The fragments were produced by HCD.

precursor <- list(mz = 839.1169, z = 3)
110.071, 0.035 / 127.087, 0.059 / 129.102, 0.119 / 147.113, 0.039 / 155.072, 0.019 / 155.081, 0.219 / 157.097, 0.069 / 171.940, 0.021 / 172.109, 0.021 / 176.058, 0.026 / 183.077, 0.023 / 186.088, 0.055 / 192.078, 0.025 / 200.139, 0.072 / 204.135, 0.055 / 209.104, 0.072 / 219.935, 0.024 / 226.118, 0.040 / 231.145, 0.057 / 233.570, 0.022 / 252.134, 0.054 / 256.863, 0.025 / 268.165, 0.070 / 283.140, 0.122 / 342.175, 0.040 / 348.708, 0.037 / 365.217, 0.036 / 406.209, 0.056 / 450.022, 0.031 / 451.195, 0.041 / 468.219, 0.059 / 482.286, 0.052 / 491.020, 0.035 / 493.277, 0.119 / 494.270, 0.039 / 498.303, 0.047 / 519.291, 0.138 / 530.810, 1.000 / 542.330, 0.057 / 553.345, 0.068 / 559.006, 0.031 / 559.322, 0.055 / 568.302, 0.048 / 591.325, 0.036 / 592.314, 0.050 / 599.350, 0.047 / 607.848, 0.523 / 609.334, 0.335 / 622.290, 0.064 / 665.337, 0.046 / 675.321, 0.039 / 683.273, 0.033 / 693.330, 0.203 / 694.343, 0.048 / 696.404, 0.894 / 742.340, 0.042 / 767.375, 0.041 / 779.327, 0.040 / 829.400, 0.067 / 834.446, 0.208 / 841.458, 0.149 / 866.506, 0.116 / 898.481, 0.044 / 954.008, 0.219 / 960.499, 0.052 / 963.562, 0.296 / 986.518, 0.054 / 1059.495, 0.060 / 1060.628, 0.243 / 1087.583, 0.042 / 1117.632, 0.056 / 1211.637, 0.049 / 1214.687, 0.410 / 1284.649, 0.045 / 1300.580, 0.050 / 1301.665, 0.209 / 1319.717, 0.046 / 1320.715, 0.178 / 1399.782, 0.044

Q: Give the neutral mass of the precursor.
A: 2514.329 Da, i.e. (m/z − 1.00728) × 3.

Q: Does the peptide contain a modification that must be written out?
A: No, none.

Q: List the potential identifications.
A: GVGQPGLPGAPGQGGAPGPPGLPGPAGLGK (prob. 99%)

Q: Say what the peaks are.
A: 530.81 -> y(12)^2+, 696.40 -> y(8), 607.85 -> y(14)^2+, 1214.69 -> y(14), 609.33 -> b(7), 963.56 -> y(11), 1060.63 -> y(12), 954.01 -> y(23)^2+, 155.08 -> int(PG), 1301.67 -> b(16), 834.45 -> b(10), 841.46 -> y(20)^2+, 519.29 -> int(PGPPGL), 283.14 -> int(GQP), 129.10 -> a(2), 493.28 -> int(PGLPGA), 866.51 -> y(10), 268.17 -> int(PGL), 157.10 -> b(2), 127.09 -> int(PG-CO), 468.22 -> int(PGQGGA), 542.33 -> y(6), 406.21 -> int(PGPPG), 1117.63 -> y(13), 204.14 -> y(2), 186.09 -> int(GQ), 559.32 -> y(13)^2+, 252.13 -> int(PGP), 482.29 -> y(11)^2+, 592.31 -> b(7)-NH3, 599.35 -> y(7), 1284.65 -> b(16)-NH3, 1399.78 -> y(17), 1087.58 -> y(26)^2+, 226.12 -> int(QP), 342.18 -> b(4), 147.11 -> y(1), 348.71 -> y(8)^2+, 591.33 -> b(7)-H2O, 365.22 -> int(PGLP)

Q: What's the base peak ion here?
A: m/z 530.810 is y(12)^2+: the last 12 residues (PPGLPGPAGLGK), charge 2+.

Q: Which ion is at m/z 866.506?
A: At m/z 866.506 the ion is y(10), which denotes the last 10 residues (GLPGPAGLGK), charge 1+.

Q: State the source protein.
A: Collagen alpha-2(VIII) chain (COL8A2, P25067), residues 209 to 238.

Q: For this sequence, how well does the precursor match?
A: The m/z should be 839.1187 in theory, so the error is -2.2 ppm.